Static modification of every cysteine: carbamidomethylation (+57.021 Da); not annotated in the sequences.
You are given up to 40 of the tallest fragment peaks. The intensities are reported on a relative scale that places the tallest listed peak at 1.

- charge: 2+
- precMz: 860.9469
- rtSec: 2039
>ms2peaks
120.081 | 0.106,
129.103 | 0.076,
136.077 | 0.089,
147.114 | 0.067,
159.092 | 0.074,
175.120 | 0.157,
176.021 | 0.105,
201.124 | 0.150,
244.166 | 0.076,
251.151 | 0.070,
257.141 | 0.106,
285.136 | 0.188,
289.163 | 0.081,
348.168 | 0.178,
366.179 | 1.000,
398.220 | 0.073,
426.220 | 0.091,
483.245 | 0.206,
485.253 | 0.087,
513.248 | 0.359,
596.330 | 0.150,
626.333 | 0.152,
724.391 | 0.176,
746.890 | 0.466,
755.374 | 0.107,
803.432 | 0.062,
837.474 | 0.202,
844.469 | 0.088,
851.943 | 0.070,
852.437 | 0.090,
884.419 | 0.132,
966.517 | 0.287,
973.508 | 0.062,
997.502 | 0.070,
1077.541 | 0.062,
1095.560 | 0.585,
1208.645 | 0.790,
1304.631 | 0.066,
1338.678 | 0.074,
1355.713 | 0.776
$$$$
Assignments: 175.120: y1 | 289.163: y2 | 426.220: y3 | 483.245: y4 | 596.330: y5 | 724.391: y6 | 837.474: y7 | 966.517: y8 | 1095.560: y9 | 1208.645: y10 | 1355.713: y11 | 746.890: y12^2 | 803.432: y13^2 | 366.179: b3 | 513.248: b4 | 626.333: b5 | 755.374: b6 | 884.419: b7 | 997.502: b8 | 1077.541: y9-H2O | 1338.678: y11-NH3 | 348.168: b3-H2O | 201.124: a2 | 485.253: a4 | 851.943: parent-H2O^2 | 852.437: parent-NH3^2 | 251.151: internal LH | 257.141: internal HF-CO | 285.136: internal HF | 398.220: internal LHF | 120.081: Imm-F
Potential peptides:
1) N[+0.9840]LHFLEELQLGHNR (confidence 99%)
Modified residues: deamidation on N1; Mass error: +5.8 ppm; Intensity explained: 91%; Bonds covered: 13 of 13; Protein match: Insulin-like growth factor-binding protein complex acid labile subunit (IGFALS, A0A3Q2LBE4); Taxon: Equus caballus

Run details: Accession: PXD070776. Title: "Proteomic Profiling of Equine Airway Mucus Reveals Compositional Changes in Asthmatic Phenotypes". Taxon: Equus caballus. Experimental condition: material: airway mucus from bronchoalveolar lavage fluid; extract: Alcian Blue precipitated mucus pellet, FASP tryptic digest. Digestion was done with trypsin. For these measurements the instrument was Q Exactive HF and fragmentation was done by HCD.